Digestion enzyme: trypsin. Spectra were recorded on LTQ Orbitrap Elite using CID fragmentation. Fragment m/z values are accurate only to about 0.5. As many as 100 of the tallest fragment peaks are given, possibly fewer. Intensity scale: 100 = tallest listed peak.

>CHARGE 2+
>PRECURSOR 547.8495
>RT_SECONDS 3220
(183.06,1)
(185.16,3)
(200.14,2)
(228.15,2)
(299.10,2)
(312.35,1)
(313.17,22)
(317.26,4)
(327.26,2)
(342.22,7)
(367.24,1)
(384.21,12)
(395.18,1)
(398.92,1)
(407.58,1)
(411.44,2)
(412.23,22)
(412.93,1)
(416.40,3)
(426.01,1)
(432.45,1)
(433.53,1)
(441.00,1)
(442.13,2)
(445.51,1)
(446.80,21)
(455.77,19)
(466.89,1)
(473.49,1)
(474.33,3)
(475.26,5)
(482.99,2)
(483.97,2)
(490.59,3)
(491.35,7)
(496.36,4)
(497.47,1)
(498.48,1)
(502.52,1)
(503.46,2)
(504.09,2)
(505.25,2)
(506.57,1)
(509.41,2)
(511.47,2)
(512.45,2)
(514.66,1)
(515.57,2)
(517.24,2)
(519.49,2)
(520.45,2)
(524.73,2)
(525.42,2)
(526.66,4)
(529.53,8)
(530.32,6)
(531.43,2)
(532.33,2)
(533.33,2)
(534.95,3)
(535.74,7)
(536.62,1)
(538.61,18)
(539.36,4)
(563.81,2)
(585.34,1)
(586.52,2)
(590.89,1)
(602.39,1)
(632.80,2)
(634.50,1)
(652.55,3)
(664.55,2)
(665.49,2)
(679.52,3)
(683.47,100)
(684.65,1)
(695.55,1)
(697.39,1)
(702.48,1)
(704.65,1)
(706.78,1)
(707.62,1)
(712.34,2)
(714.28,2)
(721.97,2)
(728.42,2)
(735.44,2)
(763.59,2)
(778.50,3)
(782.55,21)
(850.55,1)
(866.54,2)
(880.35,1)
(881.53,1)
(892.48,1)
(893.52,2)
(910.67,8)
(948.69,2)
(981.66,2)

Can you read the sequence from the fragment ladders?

The precursor at m/z 547.8495, charge 2+, has a neutral mass of 1093.684 Da.

y ions in order from the C-terminus, measured from water plus a proton (19.018):
y? 317.26: +298.24 = a gap, left open
y? 416.40: +99.14 = V
y? 529.53: +113.13 = L/I
y? 586.52: +56.99 = G
y? 683.47: +96.95 = P
y? 782.55: +99.08 = V
y? 910.67: +128.12 = K/Q
What is left from the last y ion to MH+: 184.02 = a gap that fits A + L/I, or P + S (order open)

Stepping through the b ions from the N-terminus, beginning from a proton (1.007):
b2 185.16: +184.15 = a gap that fits A + L/I, or P + S (order open)
b3 313.17: +128.01 = K/Q
b4 412.23: +99.06 = V
b5 509.41: +97.18 = P
b7 679.52: +170.11 = a gap that fits A + V, or G + L/I (order open)
b8 778.50: +98.98 = V
b10 948.69: +170.19 = a gap that fits A + V, or G + L/I (order open)
From the last b ion to the whole peptide (MH+ - H2O): 127.99 = K/Q

That gives <gap 184.15>(K/Q)VPGLV<gap 170.19>(K/Q); these steps do not settle the rest. L = Leu or Ile.

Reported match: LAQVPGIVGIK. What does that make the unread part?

184.15 = LA (calculated 184.121)
170.19 = GI (calculated 170.106)
Peptide mass: 1093.686 Da (calculated).

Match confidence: secure
Peak assignments: 683.47: y7+, 313.17: b3+, 412.23: b4+, 782.55: y8+, 455.77: y9++, 384.21: a4+, 529.53: y5+, 910.67: y9+, 342.22: y7++, 317.26: y3+, 679.52: b7+, 416.40: y4+, 778.50: b8+, 185.16: b2+, 509.41: b5+, 586.52: y6+, 893.52: y9-NH3+, 948.69: b10+, 684.65: y7+ 13C